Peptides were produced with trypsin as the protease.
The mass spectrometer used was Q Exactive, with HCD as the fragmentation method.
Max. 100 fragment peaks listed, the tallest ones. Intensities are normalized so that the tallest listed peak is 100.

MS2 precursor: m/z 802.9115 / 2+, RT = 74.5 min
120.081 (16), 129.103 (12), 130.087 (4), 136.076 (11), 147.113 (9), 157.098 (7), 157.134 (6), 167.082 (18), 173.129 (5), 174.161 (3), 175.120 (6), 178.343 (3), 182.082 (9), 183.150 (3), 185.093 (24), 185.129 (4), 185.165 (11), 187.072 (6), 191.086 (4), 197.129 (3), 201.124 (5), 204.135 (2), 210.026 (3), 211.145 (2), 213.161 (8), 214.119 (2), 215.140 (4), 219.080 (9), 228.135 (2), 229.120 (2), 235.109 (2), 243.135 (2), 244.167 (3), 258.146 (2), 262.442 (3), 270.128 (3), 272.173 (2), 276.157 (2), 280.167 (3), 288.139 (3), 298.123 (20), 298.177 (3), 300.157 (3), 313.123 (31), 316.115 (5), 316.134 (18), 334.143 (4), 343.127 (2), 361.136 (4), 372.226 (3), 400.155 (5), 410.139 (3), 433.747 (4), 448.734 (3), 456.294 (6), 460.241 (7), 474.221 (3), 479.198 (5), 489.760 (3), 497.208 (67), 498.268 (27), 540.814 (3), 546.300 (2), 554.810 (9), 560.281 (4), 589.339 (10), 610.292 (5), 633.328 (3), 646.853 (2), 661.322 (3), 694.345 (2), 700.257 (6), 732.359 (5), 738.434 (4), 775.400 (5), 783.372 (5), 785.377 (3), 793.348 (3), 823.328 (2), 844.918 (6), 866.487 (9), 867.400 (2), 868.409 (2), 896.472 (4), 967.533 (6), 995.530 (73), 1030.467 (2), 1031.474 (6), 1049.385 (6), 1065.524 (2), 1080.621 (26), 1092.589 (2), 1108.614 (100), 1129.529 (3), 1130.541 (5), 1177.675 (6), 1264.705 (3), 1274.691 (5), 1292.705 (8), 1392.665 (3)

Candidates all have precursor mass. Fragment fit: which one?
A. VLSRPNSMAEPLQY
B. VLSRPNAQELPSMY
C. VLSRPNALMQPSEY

The answer is B, VLSRPNAQELPSMY.

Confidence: 99%
Peak labels: 182.082: y1 | 313.123: y2 | 400.155: y3 | 497.208: y4 | 610.292: y5 | 867.400: y7 | 1392.665: y12 | 213.161: b2 | 456.294: b4 | 738.434: b7 | 866.487: b8 | 433.747: b8 2+ | 995.530: b9 | 498.268: b9 2+ | 1108.614: b10 | 554.810: b10 2+ | 1292.705: b12 | 646.853: b12 2+ | 479.198: y4-H2O | 489.760: b9-NH3 2+ | 546.300: b10-NH3 2+ | 1274.691: b12-H2O | 185.165: a2 | 967.533: a9 | 1080.621: a10 | 1264.705: a12 | 157.098: internal-PS-CO | 167.082: internal-PS-H2O | 173.129: internal-LS-CO | 183.150: internal-LP-CO | 185.093: internal-PS | 191.086: internal-SM-CO | 201.124: internal-LS | 211.145: internal-LP | 215.140: internal-EL-CO | 219.080: internal-SM | 243.135: internal-EL | 280.167: internal-LPS-H2O | 298.123: internal-PSM-H2O | 298.177: internal-LPS | 316.134: internal-PSM | 136.076: Y immonium | 868.409: y7 iso1